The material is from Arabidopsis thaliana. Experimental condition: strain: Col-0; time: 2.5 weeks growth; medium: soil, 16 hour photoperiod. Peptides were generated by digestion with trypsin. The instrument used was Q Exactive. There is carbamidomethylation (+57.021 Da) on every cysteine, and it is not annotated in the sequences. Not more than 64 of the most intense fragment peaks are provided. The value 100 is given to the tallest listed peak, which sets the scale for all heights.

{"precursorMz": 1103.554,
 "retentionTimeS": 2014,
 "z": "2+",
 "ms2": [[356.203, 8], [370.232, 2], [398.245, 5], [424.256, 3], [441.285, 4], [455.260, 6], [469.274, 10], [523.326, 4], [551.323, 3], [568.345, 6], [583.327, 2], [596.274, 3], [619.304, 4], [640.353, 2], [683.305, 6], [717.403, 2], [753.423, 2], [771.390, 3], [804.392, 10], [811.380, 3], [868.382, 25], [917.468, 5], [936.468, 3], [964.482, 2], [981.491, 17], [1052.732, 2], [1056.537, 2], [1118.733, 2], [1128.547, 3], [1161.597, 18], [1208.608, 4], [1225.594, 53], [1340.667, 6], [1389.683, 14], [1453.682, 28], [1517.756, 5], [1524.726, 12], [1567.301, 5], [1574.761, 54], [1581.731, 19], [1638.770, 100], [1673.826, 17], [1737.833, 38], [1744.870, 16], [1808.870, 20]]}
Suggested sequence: IGQVAVGGAGGNPFLGQSM[+15.9949]SSQK
Est. probability: 99%
Chemical formula: C93H152N28O32S
Matched intensity: 87%
Measured neutral mass: 2205.093 Da
Residues the ladder does not order: I1-V4, G10-N12, F14-L15, G16-Q17, M19-K23
Fragment annotation: y17 = 1638.77 | y17-CH4SO = 1574.76 | y11 = 1225.59 | y18 = 1737.83 | y14 = 1453.68 | y8 = 868.38 | y19 = 1808.87 | y16 = 1581.73 | y11-CH4SO = 1161.60 | y18-CH4SO = 1673.83 | y19-CH4SO = 1744.87 | y14-CH4SO = 1389.68 | y15 = 1524.73 | y8-CH4SO = 804.39 | b5 = 469.27 | y6 = 683.31 | b6 = 568.35 | b4 = 398.25 | y9-CH4SO = 917.47 | b14-NH3 = 1208.61 | y6-CH4SO = 619.30 | a5 = 441.29 | b6-NH3 = 551.32 | y10 = 1128.55 | y5 = 596.27 | y17-NH3++ = 811.38 | b9 = 753.42 | b12-NH3 = 964.48